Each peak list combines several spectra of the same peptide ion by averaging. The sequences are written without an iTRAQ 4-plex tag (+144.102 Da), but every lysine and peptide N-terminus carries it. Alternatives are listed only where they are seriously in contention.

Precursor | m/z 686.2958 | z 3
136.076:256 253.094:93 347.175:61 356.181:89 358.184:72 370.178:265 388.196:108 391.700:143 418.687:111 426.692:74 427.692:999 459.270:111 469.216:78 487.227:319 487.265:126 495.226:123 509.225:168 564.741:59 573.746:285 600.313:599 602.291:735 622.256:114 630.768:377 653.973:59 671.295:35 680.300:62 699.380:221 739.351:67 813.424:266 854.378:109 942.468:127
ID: ENVDHDYENVIES[Phospho]NR
Posterior probability: 0.99
Modifications: phosphorylation on S13
Residues whose order the peaks leave open: E1-N2, I11-R15
Explained peaks: 388.196 b2+, 487.265 b3+, 602.291 b4+, 739.351 b5+, 370.178 b5++, 854.378 b6+, 427.692 b6++, 509.225 b7++, 573.746 b8++, 630.768 b9++, 680.300 b10++, 358.184 y3-H3PO4+, 487.227 y4-H3PO4+, 600.313 y5-H3PO4+, 699.380 y6-H3PO4+, 813.424 y7-H3PO4+, 942.468 y8-H3PO4+, 418.687 b6-H2O++, 564.741 b8-H2O++, 622.256 b9-NH3++, 671.295 b10-H2O++, 459.270 a3+, 253.094 DH internal, 136.076 imm(Y)

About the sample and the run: The specimen is from Plasmodium falciparum. Spectra were acquired by HCD fragmentation.